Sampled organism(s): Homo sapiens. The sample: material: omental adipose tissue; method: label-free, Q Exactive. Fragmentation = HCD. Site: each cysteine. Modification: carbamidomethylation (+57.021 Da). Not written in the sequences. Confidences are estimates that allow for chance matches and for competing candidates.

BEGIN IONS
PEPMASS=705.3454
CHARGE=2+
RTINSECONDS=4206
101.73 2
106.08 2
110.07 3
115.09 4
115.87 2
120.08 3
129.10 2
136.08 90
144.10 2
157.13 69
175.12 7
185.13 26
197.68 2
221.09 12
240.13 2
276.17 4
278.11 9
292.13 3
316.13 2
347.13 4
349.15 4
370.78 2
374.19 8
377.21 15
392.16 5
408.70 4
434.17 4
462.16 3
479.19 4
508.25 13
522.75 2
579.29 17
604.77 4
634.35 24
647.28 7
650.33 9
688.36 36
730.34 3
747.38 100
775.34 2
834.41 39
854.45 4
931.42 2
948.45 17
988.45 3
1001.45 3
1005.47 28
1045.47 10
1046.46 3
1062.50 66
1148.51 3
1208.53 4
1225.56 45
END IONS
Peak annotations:
175.12 y1
276.17 y2
377.21 y3
508.25 y4
579.29 y5
650.33 y6
747.38 y7
374.19 y7(2+)
834.41 y8
948.45 y9
1005.47 y10
1062.50 y11
1225.56 y12
185.13 b2
408.70 y8-H2O(2+)
931.42 y9-NH3
988.45 y10-NH3
1045.47 y11-NH3
522.75 y11-H2O(2+)
1208.53 y12-NH3
604.77 y12-NH3(2+)
157.13 a2
221.09 YG internal
240.13 PAA internal
278.11 YGG internal
316.13 GGNS internal
392.16 YGGN internal
136.08 imm. Y
Possible peptides:
* AIYGGNSPAAMTTR	0.99
Modifications: none
Molecular formula: C59H96N18O20S
Theoretical neutral mass: 1408.6769 Da
Mass error: -0.5 ppm
Intensity explained: 82%
Neutral mass: 1408.676 Da
Residues the ladder does not order: A1-I2